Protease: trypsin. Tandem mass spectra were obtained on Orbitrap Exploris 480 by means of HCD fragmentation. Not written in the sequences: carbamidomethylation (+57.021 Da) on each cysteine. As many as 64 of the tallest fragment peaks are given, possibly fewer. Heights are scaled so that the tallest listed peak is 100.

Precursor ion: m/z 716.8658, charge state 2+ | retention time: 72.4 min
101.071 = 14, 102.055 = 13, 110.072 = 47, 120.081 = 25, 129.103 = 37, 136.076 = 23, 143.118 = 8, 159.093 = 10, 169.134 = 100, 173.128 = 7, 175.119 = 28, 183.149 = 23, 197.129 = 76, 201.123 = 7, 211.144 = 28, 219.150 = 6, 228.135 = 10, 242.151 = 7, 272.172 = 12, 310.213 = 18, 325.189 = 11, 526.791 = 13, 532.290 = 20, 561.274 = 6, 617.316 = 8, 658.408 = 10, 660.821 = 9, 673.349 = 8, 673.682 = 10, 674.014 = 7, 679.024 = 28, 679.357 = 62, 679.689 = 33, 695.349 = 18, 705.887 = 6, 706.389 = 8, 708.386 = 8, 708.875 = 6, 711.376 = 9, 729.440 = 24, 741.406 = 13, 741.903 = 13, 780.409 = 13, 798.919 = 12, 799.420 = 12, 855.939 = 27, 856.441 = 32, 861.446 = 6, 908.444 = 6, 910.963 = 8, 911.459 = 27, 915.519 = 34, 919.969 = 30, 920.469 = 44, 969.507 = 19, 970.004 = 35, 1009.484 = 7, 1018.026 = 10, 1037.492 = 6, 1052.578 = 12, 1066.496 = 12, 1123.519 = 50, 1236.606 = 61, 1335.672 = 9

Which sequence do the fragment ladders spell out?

The uncharged mass of the precursor at m/z 716.8658 (2+) is 1431.717 Da.

y series, reading in from the C-terminus, initial value water plus a proton (19.018):
y1 175.119: +156.101 = R
y2 272.172: +97.053 = P
y4 532.290: +260.118 = a gap, perhaps L/I + M(+15.99), or P + Y
y5 679.357: +147.067 = F
y6 780.409: +101.052 = T
y8 1009.484: +229.075 = a gap, perhaps D + N
y9 1066.496: +57.012 = G
y10 1123.519: +57.023 = G
y11 1236.606: +113.087 = L/I
y12 1335.672: +99.066 = V
From the end of the y ladder to the whole peptide (MH+): 97.05 = P

b ladder as read from the N-terminus, with a proton (1.007) as the base:
b2 197.129: +196.122 = a gap, perhaps P + V
b3 310.213: +113.084 = L/I

Reading, N- to C-terminus: PVLGG{229.075}TF{260.118}PR (unresolved stretches are given as masses). Mass does not tell L from I, so L stands for either.

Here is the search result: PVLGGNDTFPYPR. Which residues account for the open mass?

Gap 229.075 -> ND (229.070)
Gap 260.118 -> PY (260.116)
Calculated mass 1431.715 Da; observed 1431.717 Da.

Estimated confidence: 99%
Fragment annotation: 120.081 (imm F), 136.076 (imm Y), 169.134 (a2), 175.119 (y1), 197.129 (b2), 228.135 (int LGG), 272.172 (y2), 310.213 (b3), 532.290 (y4), 679.357 (y5), 780.409 (y6), 1009.484 (y8), 1066.496 (y9), 1123.519 (y10), 1236.606 (y11), 1335.672 (y12)